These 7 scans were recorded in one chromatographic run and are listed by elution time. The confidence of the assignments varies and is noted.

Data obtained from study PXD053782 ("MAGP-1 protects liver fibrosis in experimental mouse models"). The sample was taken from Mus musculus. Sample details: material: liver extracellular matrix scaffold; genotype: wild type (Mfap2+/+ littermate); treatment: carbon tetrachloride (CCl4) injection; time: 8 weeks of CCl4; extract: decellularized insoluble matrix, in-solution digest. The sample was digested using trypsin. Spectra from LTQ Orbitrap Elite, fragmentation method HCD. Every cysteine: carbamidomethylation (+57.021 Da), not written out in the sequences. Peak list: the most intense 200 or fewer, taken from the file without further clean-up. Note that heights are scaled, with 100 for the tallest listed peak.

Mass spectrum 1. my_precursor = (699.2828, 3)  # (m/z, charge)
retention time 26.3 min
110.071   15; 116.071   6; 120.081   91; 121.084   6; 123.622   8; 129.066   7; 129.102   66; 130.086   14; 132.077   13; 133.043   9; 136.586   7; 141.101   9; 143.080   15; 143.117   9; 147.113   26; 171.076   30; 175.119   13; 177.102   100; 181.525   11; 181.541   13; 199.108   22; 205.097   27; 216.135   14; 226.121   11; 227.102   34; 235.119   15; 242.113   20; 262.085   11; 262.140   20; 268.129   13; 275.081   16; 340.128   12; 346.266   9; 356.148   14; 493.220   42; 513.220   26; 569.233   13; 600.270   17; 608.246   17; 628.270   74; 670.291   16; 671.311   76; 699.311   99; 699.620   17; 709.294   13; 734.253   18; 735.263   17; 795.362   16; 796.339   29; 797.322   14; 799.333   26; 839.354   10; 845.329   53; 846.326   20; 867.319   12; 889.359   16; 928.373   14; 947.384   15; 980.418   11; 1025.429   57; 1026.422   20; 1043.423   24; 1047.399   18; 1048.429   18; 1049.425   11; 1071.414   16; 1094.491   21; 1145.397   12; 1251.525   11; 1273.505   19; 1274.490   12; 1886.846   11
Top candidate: GFNCESKPEPEETCFDK, carrying a sodium ion in place of a proton (+21.982 Da) at an undetermined site
Match confidence: 90%
Protein: Fibronectin (Fn1, P11276)
Fragment matches:
  120.081 Imm-F
  121.084 Imm-F M+1
  129.102 y1-H2O
  130.086 y1-NH3
  133.043 Imm-C(cam)
  147.113 y1
  177.102 a2
  205.097 b2
  262.140 y2
  356.148 EPE internal
  513.220 y8++
  569.233 y4
  670.291 y5
  799.333 y6
  845.329 b7
  846.326 b7 M+1
  889.359 y14++
  928.373 y7
  1025.429 y8
  1043.423 a9
  1048.429 precursor++
  1071.414 b9
  1251.525 y10

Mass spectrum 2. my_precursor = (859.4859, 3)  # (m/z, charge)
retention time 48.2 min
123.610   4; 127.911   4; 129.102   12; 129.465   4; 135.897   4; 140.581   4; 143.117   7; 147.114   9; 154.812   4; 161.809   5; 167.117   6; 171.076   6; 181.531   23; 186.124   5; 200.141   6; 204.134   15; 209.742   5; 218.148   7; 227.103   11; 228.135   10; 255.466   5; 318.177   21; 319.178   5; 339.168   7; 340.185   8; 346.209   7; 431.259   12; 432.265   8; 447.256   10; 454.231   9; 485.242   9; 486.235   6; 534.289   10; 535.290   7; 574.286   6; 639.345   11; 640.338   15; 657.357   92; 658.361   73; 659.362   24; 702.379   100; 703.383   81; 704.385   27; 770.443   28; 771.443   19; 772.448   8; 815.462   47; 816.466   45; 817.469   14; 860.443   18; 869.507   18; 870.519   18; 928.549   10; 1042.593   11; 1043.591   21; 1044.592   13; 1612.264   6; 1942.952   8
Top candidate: GAAQN[Deamidated]IIPASTGAAKAVGKVIPELNGK
Match confidence: 75%
Other contenders: GAAQ[Deamidated]NIIPASTGAAKAVGKVIPELNGK, probability 10%
Fragment matches, taking the likeliest candidate:
  129.102 y1-H2O
  147.114 y1
  186.124 y2-H2O
  204.134 y2
  228.135 AVG internal
  318.177 y3
  319.178 y3 M+1
  340.185 IPE internal
  431.259 y4
  454.231 PELN internal
  639.345 y6-H2O
  640.338 y6-NH3
  657.357 y6
  658.361 y6 M+1
  659.362 y6 M+2
  770.443 y7
  771.443 y7 M+1
  772.448 y7 M+2
  869.507 y8
  870.519 y18++

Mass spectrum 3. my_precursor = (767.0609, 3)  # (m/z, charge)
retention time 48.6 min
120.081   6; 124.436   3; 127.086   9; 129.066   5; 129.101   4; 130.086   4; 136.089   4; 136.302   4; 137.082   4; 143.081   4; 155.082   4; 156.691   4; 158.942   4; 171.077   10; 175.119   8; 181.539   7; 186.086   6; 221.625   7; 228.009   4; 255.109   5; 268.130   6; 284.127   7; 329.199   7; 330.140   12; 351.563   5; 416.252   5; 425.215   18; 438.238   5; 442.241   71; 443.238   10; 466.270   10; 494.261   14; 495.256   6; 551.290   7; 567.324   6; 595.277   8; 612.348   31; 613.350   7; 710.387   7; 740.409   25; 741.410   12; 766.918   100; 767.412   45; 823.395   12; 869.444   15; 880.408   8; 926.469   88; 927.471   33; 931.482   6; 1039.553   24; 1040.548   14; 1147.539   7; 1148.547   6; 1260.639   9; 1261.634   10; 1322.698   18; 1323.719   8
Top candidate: GSQGPP[Oxidation]GP[Oxidation]IGPP[Oxidation]GLIGEQGIP[Oxidation]GPR
Match confidence: 35%
Other contenders: GSQGP[Oxidation]P[Oxidation]GPIGPP[Oxidation]GLIGEQGIP[Oxidation]GPR, probability 35%
Too few site-determining ions to place the modification firmly.
Fragment matches, taking the likeliest candidate:
  127.086 GP-CO internal
  143.081 P[Oxidation]G-CO internal
  155.082 GP internal
  171.077 P[Oxidation]G internal
  175.119 y1
  186.086 QG internal
  221.625 y4++
  255.109 b3-H2O
  268.130 GPP[Oxidation] internal
  329.199 y3
  330.140 b4
  425.215 y4-NH3
  442.241 y4
  494.261 PP[Oxidation]GP[Oxidation]I internal
  612.348 y6
  613.350 y6 M+1
  710.387 y14++
  740.409 y7
  741.410 y7 M+1
  823.395 b9
  869.444 y8
  880.408 b10
  926.469 y9
  927.471 y9 M+1
  1039.553 y10
  1040.548 y10 M+1
  1147.539 b13
  1148.547 b13 M+1
  1260.639 b14
  1261.634 b14 M+1
  1322.698 y13

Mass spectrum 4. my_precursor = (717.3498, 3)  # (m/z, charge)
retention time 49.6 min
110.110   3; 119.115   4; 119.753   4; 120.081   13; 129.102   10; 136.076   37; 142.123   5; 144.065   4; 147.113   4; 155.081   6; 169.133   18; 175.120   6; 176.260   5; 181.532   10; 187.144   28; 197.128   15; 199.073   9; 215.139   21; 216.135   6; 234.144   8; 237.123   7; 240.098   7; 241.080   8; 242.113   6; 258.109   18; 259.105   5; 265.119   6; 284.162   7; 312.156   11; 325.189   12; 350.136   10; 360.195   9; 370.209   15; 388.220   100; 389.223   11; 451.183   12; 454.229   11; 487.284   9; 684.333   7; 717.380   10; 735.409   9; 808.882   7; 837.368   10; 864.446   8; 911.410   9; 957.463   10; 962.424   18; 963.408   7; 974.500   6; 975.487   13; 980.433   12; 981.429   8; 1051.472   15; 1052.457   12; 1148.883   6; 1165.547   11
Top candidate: no reliable match

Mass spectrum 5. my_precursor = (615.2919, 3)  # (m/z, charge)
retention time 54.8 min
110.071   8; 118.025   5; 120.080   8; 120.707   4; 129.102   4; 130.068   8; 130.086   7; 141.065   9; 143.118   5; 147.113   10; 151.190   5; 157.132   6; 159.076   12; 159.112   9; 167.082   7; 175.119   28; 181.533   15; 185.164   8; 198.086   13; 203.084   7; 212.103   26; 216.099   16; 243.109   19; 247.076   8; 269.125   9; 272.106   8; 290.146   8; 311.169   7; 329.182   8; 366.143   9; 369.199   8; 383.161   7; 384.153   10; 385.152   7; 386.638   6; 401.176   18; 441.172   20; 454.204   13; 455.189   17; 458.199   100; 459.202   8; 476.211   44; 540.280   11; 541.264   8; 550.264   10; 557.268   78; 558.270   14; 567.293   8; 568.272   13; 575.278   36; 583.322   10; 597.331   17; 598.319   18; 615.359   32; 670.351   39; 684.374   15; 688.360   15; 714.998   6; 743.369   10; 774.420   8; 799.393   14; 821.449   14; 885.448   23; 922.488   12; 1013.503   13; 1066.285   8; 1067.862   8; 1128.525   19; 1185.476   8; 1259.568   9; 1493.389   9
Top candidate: GTAGNALMDGASQLVGEN[Ammonia-loss]R
Match confidence: 70%
Fragment matches:
  141.065 b2-H2O
  159.076 b2
  175.119 y1
  198.086 SQ-H2O internal
  212.103 b3-H2O
  216.099 SQ internal
  243.109 AGN internal
  247.076 MD internal
  269.125 b4-H2O
  311.169 SQL-H2O internal
  329.182 SQL internal
  384.153 b5-NH3
  401.176 b5
  441.172 y4-NH3
  454.204 b6-H2O
  455.189 b6-NH3
  458.199 y4
  459.202 y4 M+1
  557.268 y5
  558.270 y5 M+1
  567.293 b7-H2O
  568.272 b7-NH3
  670.351 y6
  885.448 y8
  1013.503 y10
  1128.525 y11
  1259.568 y12

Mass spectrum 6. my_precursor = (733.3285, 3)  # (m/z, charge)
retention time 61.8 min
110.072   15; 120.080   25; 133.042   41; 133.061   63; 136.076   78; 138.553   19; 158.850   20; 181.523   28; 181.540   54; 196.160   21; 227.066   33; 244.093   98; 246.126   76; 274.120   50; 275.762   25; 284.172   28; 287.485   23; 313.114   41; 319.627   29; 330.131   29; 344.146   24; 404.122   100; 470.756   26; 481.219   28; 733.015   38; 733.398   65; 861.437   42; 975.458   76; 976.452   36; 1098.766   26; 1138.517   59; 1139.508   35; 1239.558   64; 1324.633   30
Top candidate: DQCIVDDITYN[Deamidated]VNDTFHK
Match confidence: 50%
Other contenders: DQCIVDDITYNVN[Deamidated]DTFHK, probability 35%
Too few site-determining ions to place the modification firmly.
Protein: Fibronectin (Fn1, P11276)
Fragment matches, taking the likeliest candidate:
  110.072 Imm-H
  120.080 Imm-F
  133.042 Imm-C(cam)
  136.076 Imm-Y
  227.066 b2-NH3
  244.093 b2
  246.126 CI-CO internal
  274.120 CI internal
  284.172 y2
  330.131 VDD internal
  344.146 DDI internal
  404.122 b3
  975.458 y8
  1138.517 y9
  1239.558 y10

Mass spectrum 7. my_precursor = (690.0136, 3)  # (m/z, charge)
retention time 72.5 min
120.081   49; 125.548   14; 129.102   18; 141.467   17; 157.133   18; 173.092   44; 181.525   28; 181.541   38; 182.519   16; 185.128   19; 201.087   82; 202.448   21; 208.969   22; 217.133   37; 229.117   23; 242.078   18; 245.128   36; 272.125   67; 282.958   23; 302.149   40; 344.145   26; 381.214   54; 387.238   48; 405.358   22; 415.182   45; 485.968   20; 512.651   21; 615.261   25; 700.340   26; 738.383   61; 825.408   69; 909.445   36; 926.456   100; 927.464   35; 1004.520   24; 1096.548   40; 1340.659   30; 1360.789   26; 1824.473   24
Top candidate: AEAIDDIPFGITSNSGVFSK
Match confidence: 90%
Precursor mass error: +1.4 ppm; Backbone bonds with an ion: 9 of 19; Protein: Protein disulfide-isomerase (P4hb, P09103); Termini: one end was not made by the enzyme; Order not fixed by the main ion series: A1-E2, I4-D6, G10-I11, T12-S13, N14-V17, F18-K20
Fragment matches:
  120.081 Imm-F
  129.102 y1-H2O
  157.133 AI-CO internal
  173.092 a2
  185.128 AI internal
  201.087 b2
  217.133 PF-CO internal
  229.117 ID internal
  245.128 PF internal
  272.125 b3
  302.149 PFG internal
  344.145 IDD internal
  381.214 y3
  415.182 AIDD internal
  615.261 b6
  738.383 y7
  825.408 b8
  909.445 y9-NH3
  926.456 y9
  927.464 y9 M+1
  1096.548 y11
  1340.659 y13